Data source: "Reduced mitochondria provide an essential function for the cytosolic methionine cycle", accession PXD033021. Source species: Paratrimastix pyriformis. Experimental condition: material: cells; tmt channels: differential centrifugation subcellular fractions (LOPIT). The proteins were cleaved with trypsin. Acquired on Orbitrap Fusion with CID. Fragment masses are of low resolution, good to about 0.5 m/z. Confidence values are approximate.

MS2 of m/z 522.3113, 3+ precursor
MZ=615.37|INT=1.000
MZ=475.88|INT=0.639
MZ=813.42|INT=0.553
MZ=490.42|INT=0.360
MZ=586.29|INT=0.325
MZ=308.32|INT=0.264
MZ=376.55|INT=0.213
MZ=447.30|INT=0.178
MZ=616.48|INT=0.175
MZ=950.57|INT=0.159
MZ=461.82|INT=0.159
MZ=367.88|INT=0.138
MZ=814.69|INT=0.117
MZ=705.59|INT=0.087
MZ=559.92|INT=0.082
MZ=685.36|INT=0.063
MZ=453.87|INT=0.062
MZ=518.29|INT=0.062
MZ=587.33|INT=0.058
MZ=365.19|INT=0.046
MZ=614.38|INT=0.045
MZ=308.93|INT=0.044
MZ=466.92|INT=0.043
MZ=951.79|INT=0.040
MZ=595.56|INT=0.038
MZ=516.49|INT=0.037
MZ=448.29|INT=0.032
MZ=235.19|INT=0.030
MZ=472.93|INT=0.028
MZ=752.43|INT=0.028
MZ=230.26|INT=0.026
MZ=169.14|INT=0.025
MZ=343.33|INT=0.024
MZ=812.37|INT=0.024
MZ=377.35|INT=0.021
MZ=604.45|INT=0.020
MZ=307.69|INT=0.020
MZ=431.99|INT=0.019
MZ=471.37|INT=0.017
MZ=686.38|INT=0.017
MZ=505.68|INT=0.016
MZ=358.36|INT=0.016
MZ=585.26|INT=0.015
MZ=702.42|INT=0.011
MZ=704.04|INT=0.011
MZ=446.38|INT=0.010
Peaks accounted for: 308.32: y4²⁺ | 376.55: y5²⁺ | 447.30: y2 | 448.29: y2 isotope | 466.92: b6-H2O²⁺ | 475.88: b6²⁺ | 490.42: y7²⁺ | 518.29: y3 | 559.92: b8²⁺ | 586.29: b3 | 587.33: b3 isotope | 604.45: y9²⁺ | 615.37: y4 | 616.48: y4 isotope | 685.36: b4 | 686.38: b4 isotope | 752.43: y5 | 813.42: b5 | 950.57: b6
Sequence: (+229.16)-QLDVQHPAAK(+229.16) (99%)
Chemical formula: C64[13C]8H119N17[15N]2O19; Monoisotopic mass: 1563.9139 Da; Share of listed intensity explained: 79%; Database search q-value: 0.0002; Protein match: T-complex protein 1 subunit alpha (PAPYR_5916, A0ABQ8UGI0); Species: Paratrimastix pyriformis; Order taken from the database: L2-D3, A9-K10